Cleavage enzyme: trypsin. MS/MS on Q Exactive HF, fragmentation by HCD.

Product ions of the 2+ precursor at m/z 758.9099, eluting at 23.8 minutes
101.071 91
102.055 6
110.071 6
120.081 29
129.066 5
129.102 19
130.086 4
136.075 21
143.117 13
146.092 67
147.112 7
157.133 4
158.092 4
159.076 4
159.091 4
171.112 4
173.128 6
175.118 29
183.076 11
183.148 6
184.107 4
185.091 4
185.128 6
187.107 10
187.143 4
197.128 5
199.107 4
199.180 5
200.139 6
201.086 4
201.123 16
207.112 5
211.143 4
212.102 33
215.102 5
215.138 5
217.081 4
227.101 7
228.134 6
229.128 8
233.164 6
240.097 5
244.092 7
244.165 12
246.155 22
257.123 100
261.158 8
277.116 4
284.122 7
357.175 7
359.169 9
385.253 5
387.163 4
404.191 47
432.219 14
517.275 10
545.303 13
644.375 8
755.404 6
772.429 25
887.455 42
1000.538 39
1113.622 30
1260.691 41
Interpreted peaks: 101.071 -> a1; 102.055 -> Imm-E; 120.081 -> Imm-F; 129.066 -> b1; 143.117 -> internal LG-CO; 158.092 -> y1-NH3; 171.112 -> internal LG; 175.118 -> y1; 183.076 -> internal EA-H2O; 200.139 -> internal QV-CO; 201.086 -> internal EA; 228.134 -> internal QV; 229.128 -> a2; 233.164 -> internal FL-CO; 240.097 -> b2-NH3; 244.092 -> internal DQ; 246.155 -> y2; 257.123 -> b2; 261.158 -> internal FL; 357.175 -> internal IDQ; 387.163 -> b3-NH3; 404.191 -> b3; 432.219 -> y4; 517.275 -> b4; 545.303 -> y5; 644.375 -> y6; 755.404 -> y7-NH3; 772.429 -> y7; 887.455 -> y8; 1000.538 -> y9; 1113.622 -> y10; 1260.691 -> y11
Assignment: (+57.02)-AQFLIDQVLGEAR
Match probability: 0.80
Lower-ranked matches: other (0.20)
Precursor neutral mass: 1515.805 Da